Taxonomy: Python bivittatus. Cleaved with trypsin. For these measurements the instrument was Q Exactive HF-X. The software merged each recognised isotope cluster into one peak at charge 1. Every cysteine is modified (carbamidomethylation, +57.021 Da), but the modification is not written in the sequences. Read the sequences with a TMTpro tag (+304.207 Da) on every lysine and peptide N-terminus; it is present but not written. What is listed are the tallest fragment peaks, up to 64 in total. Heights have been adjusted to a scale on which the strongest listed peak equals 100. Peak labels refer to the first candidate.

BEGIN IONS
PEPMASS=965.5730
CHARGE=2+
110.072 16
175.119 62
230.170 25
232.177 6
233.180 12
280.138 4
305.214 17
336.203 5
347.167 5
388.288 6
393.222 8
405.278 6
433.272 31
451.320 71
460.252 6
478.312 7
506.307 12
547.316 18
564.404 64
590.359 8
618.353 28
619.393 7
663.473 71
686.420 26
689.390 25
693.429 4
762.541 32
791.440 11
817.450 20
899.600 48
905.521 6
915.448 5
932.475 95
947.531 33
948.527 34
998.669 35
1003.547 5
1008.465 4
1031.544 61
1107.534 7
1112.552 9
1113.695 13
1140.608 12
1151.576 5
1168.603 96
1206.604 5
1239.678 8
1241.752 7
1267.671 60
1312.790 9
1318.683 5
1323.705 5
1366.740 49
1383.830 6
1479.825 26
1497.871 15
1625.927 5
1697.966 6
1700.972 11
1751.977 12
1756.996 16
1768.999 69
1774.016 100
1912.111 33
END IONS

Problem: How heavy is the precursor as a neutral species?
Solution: From (m/z − 1.00728) × 2 we get 1929.131 Da.

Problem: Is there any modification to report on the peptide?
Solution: Nope.

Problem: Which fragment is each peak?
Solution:
110.072 imm(H)
305.214 tag ion
336.203 int VHV
405.278 a1
433.272 b1
451.320 y1
547.316 b2
564.404 y2
590.359 a3
618.353 b3
663.473 y3
689.390 b4
762.541 y4
817.450 b5
899.600 y5
915.448 b6-NH3
932.475 b6
998.669 y6
1003.547 a7
1031.544 b7
1113.695 y7
1140.608 a8
1151.576 b8-NH3
1168.603 b8
1239.678 a9
1241.752 y8
1267.671 b9
1312.790 y9
1366.740 b10
1383.830 y10
1479.825 b11
1497.871 y11

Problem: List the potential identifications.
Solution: QNAAQDVHVVLK (0.99)

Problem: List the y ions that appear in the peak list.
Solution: y1, y2, y3, y4, y5, y6, y7, y8, y9, y10 and y11.

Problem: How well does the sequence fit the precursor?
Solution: Taking 965.5719 as the calculated m/z, the error equals +1.1 ppm.

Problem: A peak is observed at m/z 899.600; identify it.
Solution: m/z: 899.600 | Ion: y5 | Description: the last 5 residues (HVVLK), charge 1+

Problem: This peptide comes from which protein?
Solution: NSFL1 cofactor p47 (NSFL1C, A0A9F2RCQ9), residues 180 to 191.